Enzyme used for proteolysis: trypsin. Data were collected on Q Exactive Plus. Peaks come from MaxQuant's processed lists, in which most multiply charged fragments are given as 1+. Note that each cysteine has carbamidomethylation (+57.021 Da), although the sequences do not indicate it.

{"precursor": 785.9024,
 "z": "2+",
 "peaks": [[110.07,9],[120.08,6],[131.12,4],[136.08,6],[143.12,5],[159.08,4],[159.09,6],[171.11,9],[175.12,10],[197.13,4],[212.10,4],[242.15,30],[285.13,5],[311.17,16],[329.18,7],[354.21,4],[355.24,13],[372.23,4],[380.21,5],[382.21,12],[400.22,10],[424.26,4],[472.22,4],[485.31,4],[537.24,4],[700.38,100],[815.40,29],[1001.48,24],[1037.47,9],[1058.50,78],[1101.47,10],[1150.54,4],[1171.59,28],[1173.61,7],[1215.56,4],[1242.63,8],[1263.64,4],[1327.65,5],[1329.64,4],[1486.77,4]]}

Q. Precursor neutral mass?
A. 1569.790 Da = 2 × (m/z − 1.00728).

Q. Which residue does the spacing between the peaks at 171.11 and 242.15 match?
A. The gap is 71.04, which matches alanine (A), residue mass 71.04.

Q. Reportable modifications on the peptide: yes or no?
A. None to report.

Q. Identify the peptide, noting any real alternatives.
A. GLASALGWDPSQAAAR - very strong, 99%

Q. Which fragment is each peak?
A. {"143.12": "a2", "159.08": "int. AS", "159.09": "imm. W", "171.11": "b2", "175.12": "y1", "242.15": "b3", "311.17": "b4-H2O", "329.18": "b4", "372.23": "a5", "382.21": "b5-H2O", "400.22": "b5", "472.22": "int. LGWD", "700.38": "y7", "815.40": "y8", "1001.48": "y9", "1058.50": "y10", "1171.59": "y11", "1242.63": "y12"}